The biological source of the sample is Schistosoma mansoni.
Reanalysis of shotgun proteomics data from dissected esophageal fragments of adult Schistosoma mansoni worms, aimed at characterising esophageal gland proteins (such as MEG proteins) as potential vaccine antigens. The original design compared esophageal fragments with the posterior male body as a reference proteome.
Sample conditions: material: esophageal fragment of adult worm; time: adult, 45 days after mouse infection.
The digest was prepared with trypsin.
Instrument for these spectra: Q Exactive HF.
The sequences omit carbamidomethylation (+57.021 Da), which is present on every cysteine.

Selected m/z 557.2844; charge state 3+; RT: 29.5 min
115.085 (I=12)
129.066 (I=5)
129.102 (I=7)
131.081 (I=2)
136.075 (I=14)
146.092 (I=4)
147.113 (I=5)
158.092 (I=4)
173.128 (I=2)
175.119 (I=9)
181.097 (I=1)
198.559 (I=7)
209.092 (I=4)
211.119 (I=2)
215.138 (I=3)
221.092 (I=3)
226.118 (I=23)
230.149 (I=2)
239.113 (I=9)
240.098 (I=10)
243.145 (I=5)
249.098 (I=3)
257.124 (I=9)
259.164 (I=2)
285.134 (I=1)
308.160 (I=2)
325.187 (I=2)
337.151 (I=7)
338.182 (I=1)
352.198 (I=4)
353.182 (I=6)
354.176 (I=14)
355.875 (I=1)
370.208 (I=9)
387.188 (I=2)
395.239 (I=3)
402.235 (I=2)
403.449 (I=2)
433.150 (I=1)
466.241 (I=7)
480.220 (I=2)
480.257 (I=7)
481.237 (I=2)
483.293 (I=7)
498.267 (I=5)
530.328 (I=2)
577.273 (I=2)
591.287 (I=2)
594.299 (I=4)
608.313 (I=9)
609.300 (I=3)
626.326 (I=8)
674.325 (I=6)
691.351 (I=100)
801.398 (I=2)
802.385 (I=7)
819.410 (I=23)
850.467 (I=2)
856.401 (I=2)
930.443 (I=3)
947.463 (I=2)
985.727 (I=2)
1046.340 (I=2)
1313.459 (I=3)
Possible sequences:
#1 QQIQQPQQPQQYR | 0.99
PTMs: none | Residues the ladder does not order: none
Fragment ions:
136.075 → immonium Y
158.092 → y1-NH3
175.119 → y1
226.118 → int. QP
239.113 → b2-H2O
240.098 → b2-NH3
257.124 → b2
338.182 → y2
352.198 → b3-H2O
353.182 → b3-NH3
354.176 → int. QQP
370.208 → b3
466.241 → y3
480.257 → b4-H2O
481.237 → b4-NH3
498.267 → b4
577.273 → y4-NH3
594.299 → y4
608.313 → b5-H2O
609.300 → b5-NH3
626.326 → b5
674.325 → y5-NH3
691.351 → y5
802.385 → y6-NH3
819.410 → y6
930.443 → y7-NH3
947.463 → y7